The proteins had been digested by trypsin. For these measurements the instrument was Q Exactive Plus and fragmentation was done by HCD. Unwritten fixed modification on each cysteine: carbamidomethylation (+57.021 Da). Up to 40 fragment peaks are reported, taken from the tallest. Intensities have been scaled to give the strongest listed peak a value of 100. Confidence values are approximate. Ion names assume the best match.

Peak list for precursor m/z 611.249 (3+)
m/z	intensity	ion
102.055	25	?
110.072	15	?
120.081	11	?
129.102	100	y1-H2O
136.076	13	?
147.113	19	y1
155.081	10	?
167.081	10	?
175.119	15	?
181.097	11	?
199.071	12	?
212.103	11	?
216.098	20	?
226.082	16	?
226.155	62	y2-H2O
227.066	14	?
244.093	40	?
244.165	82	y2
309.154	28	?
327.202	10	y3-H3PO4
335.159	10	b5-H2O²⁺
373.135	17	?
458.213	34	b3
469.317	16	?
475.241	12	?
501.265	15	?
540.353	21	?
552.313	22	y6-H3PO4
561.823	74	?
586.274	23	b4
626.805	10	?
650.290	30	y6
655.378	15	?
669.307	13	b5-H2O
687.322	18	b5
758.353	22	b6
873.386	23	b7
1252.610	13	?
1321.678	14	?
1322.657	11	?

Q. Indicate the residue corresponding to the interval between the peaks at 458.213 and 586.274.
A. The separation is 128.061, consistent with glutamine (Q) at residue mass 128.059.

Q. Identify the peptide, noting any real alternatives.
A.
1. RWDQTADQT[+79.9663]PGAT[+79.9663]PK (confidence 90%)